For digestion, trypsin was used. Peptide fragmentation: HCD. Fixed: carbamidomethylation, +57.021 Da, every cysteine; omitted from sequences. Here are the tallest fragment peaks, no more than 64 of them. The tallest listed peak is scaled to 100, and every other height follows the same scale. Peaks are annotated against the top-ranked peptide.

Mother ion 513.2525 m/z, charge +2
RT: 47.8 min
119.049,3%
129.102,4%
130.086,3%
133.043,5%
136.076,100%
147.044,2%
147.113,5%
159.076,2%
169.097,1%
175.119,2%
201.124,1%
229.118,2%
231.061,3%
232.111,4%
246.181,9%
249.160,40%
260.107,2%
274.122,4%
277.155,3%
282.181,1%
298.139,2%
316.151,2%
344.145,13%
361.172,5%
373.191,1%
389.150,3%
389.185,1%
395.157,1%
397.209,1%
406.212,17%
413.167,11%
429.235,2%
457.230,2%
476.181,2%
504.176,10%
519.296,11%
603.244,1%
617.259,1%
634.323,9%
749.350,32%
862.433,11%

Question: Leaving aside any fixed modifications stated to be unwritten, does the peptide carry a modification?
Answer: The answer is no.

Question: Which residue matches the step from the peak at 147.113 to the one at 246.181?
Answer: Observed difference: 99.068. Matching residue: valine (V). Residue mass: 99.068.

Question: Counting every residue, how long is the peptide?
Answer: Residues: 8.

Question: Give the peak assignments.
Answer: y1 = 147.113 | y2 = 246.181 | y3 = 406.212 | y4 = 519.296 | y5 = 634.323 | y6 = 749.350 | y7 = 862.433 | b2 = 277.155 | y1-H2O = 129.102 | y1-NH3 = 130.086 | y3-NH3 = 389.185 | a2 = 249.160 | LD-CO internal = 201.124 | LD internal = 229.118 | DD internal = 231.061 | CV-CO internal = 232.111 | CV internal = 260.107 | LC internal = 274.122 | LDD internal = 344.145 | LCV internal = 373.191 | DLC internal = 389.150 | LDDL internal = 457.230 | DDLC internal = 504.176 | immonium C(cam) = 133.043 | immonium Y = 136.076

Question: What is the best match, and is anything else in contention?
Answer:
1) YLDDLCVK (99%)

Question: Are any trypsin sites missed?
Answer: Missed sites: 0.

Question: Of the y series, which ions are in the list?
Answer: y1, y2, y3, y4, y5, y6 and y7.

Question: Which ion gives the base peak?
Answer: m/z 136.076 is immonium Y: the immonium ion of tyrosine.

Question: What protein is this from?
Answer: HORMA domain-containing protein 1 (HORMAD1, Q86X24), residues 57 to 64.